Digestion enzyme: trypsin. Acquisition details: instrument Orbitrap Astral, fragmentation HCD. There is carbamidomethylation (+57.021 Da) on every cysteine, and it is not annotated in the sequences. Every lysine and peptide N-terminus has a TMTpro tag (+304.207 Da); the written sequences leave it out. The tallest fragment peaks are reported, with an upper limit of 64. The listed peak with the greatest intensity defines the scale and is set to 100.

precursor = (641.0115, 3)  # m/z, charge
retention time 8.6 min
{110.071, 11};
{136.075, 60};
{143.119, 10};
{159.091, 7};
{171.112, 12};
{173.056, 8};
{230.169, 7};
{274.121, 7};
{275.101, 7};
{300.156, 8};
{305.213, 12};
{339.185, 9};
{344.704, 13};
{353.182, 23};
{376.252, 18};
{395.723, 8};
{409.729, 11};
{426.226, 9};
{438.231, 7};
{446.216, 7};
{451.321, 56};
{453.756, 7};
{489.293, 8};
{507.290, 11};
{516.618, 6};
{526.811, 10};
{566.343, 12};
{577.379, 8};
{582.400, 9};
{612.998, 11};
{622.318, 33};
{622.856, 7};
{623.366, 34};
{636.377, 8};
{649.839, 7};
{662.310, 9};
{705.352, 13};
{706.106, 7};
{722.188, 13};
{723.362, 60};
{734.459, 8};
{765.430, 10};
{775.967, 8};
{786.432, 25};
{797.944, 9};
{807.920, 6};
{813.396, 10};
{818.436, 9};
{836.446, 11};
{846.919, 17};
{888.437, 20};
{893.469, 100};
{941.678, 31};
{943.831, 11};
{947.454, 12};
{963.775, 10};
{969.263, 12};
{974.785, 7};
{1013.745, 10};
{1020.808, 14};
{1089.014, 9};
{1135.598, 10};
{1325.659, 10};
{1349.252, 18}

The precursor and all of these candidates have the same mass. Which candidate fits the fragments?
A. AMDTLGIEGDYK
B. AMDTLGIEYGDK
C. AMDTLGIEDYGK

AMDTLGIEYGDK, candidate B. Matched b and y ions per candidate: 9 for A, 11 for B and 9 for C.

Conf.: 0.99
Interpreted peaks:
136.075  Y immonium
171.112  LG internal
173.056  GD internal
300.156  GIE internal
305.213  intact tag
376.252  b1
451.321  y1
507.290  b2
566.343  y2
622.318  b3
623.366  y3
705.352  b4-H2O
723.362  b4
786.432  y4
818.436  b5-H2O
836.446  b5
893.469  b6
1135.598  b8